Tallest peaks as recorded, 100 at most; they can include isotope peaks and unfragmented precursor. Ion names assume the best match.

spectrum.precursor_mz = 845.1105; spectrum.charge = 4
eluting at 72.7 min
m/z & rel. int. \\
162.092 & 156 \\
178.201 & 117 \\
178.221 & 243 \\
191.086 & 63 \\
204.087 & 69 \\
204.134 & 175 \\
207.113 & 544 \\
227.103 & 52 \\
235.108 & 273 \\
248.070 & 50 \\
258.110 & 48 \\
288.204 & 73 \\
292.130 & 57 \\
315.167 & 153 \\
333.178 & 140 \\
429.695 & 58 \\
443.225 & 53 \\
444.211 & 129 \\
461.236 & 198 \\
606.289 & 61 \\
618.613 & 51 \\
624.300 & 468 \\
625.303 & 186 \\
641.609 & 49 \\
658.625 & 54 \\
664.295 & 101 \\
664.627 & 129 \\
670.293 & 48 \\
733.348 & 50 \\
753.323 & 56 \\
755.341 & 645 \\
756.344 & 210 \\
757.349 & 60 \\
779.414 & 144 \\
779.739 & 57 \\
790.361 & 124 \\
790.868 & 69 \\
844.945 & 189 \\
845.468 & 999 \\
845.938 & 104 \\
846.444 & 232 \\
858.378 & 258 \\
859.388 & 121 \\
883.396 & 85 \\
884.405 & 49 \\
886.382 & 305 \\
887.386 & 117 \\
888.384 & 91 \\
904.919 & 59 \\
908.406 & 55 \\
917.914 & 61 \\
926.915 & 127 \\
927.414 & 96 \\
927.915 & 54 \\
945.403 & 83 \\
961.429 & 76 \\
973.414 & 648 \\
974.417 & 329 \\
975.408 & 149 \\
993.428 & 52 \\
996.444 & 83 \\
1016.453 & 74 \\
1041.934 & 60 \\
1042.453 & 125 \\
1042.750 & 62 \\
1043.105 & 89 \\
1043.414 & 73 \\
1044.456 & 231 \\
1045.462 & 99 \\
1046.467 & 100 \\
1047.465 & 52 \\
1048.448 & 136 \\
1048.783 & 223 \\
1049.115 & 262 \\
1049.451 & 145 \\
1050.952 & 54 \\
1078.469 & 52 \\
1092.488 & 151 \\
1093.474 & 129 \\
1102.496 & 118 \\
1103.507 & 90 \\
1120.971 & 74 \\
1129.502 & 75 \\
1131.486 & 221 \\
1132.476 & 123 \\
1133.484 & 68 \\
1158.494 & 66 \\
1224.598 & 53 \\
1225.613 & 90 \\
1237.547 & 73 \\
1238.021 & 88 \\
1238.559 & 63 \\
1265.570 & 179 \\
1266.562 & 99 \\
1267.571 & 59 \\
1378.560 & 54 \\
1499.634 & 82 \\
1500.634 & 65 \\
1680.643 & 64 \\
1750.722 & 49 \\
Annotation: y2 (204.13), a2 (207.11), int(PE) (227.10), b2 (235.11), int(SC(+57.02)) (248.07), int(QE) (258.11), int(YQ) (292.13), y3-H2O (315.17), y3 (333.18), y4-H2O (443.23), y4-NH3 (444.21), y4 (461.24), y5-H2O (606.29), y5 (624.30), y5 iso1 (625.30), y6 (755.34), y6 iso1 (756.34), y6 iso2 (757.35), y7 (886.38), y7 iso1 (887.39), y7 iso2 (888.38), b16-H2O++ (926.92), b16-H2O++ iso1 (927.41), b16-H2O++ iso2 (927.92), y8 (973.41), y8 iso1 (974.42), y9 (1044.46), y9 iso1 (1045.46), y9 iso2 (1046.47), y9 iso3 (1047.47), y27+++ (1048.45), y27+++ iso1 (1048.78), y27+++ iso2 (1049.12), y27+++ iso3 (1049.45), b9 (1092.49), y10 (1131.49), b20-H2O++ (1158.49), b22-NH3++ (1238.02), y12 (1378.56)
Candidates:
1. FSPENTRMEPFYKADGESC(+57.02)SASMMYQEGK (0.99)
Precursor error: -0.5 ppm
Intensity explained: 52%
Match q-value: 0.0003
Observed mass: 3376.413 Da

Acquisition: Organism: Macaca mulatta. Conditions of this sample: material: depleted plasma; health: cortical injury of primary motor cortex; time: 14 days after injury (before second infusion). Proteins were digested with trypsin. Spectra were recorded on Orbitrap Fusion Lumos using HCD fragmentation.